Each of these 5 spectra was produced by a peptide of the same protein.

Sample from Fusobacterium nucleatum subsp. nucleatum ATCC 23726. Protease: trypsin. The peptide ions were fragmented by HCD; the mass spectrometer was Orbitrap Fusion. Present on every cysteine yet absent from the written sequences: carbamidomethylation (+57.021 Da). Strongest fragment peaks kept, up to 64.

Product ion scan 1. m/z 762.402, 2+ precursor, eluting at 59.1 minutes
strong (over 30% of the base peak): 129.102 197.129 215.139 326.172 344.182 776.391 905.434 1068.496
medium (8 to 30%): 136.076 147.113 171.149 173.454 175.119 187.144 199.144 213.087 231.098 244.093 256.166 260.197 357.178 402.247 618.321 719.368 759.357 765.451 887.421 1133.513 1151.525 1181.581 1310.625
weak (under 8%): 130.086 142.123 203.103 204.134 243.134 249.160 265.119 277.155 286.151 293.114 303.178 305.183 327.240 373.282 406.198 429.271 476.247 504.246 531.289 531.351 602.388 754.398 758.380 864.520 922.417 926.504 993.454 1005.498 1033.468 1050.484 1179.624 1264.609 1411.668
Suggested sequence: KSEGEEVYAGTIIK (99%)
Peak annotations:
129.10  y1-H2O
136.08  Y immonium
260.20  y2
147.11  y1
759.36  b7
765.45  y7
1133.51  b11-H2O
1151.53  b11
130.09  y1-NH3
1050.48  b10
602.39  y6
922.42  b8
1179.62  y11
531.35  y5
373.28  y3
1264.61  b12
864.52  y8
993.45  b9
Probably co-isolated: ITEIYEGTSEVQR, charge 2, m/z 762.88; its peaks: y1 175.12, b2 215.14, y2 303.18, b3 344.18, y3 402.25, y4 531.29, y5 618.32, y6 719.37, y7 776.39, y8 905.43, y9 1068.50, y10 1181.58, y11 1310.63, y12 1411.67

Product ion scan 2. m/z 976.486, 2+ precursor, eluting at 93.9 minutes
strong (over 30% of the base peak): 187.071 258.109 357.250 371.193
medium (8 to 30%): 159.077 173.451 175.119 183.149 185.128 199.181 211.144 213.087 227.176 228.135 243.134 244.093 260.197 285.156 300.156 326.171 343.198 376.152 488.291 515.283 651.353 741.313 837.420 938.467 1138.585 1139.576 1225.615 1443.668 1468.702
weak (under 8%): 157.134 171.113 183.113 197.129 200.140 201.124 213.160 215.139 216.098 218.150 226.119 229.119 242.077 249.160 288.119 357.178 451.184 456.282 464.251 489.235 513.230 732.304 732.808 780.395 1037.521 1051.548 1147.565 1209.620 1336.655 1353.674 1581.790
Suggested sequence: GEALIDQSSITGEYMPIK (99%)
Peak annotations:
258.11  b3
357.25  y3
187.07  b2
371.19  b4
1468.70  y13
938.47  y8
488.29  y4
343.20  a4
1225.62  y11
183.15  internal PI-CO
837.42  y7
260.20  y2
185.13  internal AL
651.35  y5
211.14  internal PI
199.18  internal LI-CO
244.09  internal DQ
159.08  a2
1138.59  y10
227.18  internal LI
215.14  internal IT
357.18  internal IDQ
229.12  internal ID
1581.79  y14
1353.67  y12
1051.55  y9
451.18  internal TGEY
288.12  internal TGE
201.12  internal SI
183.11  internal SI-H2O
1336.66  y12-NH3
780.40  y6
216.10  internal QS
157.13  internal AL-CO
197.13  internal IT-H2O

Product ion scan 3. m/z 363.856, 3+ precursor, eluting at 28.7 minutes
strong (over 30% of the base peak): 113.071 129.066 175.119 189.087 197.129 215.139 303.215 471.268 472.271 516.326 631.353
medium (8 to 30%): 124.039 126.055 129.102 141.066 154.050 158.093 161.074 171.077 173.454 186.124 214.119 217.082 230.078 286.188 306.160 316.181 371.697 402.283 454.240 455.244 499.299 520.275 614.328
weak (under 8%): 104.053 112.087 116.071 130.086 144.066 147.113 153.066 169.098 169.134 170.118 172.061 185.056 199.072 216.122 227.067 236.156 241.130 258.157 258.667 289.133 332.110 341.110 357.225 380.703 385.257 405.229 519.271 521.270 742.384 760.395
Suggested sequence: EISEDNVKR (98%)
Peak annotations:
175.12  y1
631.35  y5
516.33  y4
215.14  a2
303.22  y2
402.28  y3
499.30  y4-NH3
158.09  y1-NH3
614.33  y5-NH3
286.19  y2-NH3
371.70  y6-H2O++
316.18  y5++
112.09  R-NH3 immonium
760.40  y6
385.26  y3-NH3
742.38  y6-H2O
332.11  internal SED
258.67  y4++
380.70  y6++

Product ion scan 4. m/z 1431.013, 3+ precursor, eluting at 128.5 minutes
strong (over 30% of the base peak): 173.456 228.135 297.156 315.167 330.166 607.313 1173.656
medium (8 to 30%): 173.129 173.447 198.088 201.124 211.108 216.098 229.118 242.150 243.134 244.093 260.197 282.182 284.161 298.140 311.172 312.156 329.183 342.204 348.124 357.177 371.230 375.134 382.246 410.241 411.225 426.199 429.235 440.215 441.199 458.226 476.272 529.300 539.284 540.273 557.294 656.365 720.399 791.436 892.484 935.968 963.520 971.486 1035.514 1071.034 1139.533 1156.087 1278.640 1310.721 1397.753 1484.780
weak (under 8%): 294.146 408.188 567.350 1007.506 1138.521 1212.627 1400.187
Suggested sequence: VQSIEVFDNNMSENEMIGLAGAAEEQSSHPLATAIMSEIK (99%)
Peak annotations:
1173.66  y11
228.14  b2
297.16  b3-H2O
315.17  b3
330.17  internal SIE
607.31  y5
201.12  internal SI
429.24  internal SIEV
410.24  b4-H2O
539.28  b5-H2O
557.29  b5
1156.09  y23++
173.13  internal SI-CO
211.11  b2-NH3
476.27  y4
260.20  y2
963.52  y9
312.16  internal SIE-H2O
892.48  y8
791.44  y7
411.23  b4-NH3
656.37  b6
243.13  internal IE
720.40  y6
1071.03  y21++
311.17  internal QSI-H2O
1035.51  y20++
1310.72  y12
458.23  internal QSIE
1484.78  y14
198.09  internal QS-H2O
540.27  b5-NH3
529.30  a5
329.18  internal QSI
282.18  internal PLA
229.12  internal EV
1397.75  y13
216.10  internal QS
342.20  internal IEV
242.15  internal GLA
371.23  y3-H2O
971.49  y18++
298.14  b3-NH3
244.09  internal EN
348.12  internal MSE
375.13  internal NEM
935.97  y17++
567.35  internal PLATAI
1212.63  y24++

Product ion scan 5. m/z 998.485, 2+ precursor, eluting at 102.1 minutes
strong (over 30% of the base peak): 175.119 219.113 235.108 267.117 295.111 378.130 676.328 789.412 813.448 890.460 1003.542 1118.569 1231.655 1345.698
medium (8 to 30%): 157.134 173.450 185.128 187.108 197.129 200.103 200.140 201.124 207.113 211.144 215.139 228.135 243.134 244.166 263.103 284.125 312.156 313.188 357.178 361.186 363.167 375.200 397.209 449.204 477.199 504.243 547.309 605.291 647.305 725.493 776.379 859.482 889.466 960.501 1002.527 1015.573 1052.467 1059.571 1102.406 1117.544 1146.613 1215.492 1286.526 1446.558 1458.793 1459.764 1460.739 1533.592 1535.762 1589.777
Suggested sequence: YMLENNIDLTLATEAER (99%)
Peak annotations:
1118.57  y10
267.12  a2
295.11  b2
175.12  y1
1003.54  y9
890.46  y8
1231.66  y11
676.33  y6
789.41  y7
1345.70  y12
605.29  y5
375.20  y3
504.24  y4
357.18  internal LEN

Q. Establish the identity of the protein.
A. Heavy metal translocating P-type ATPase (HMPREF0397_1123, D5RD38).

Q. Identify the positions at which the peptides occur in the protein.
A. EISEDNVKR (235-243), GEALIDQSSITGEYMPIK (272-289), KSEGEEVYAGTIIK (290-303), VQSIEVFDNNMSENEMIGLAGAAEEQSSHPLATAIMSEIK (433-472), YMLENNIDLTLATEAER (512-528).

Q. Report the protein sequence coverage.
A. The peptides include 98 of the 735 residues of the protein (13%).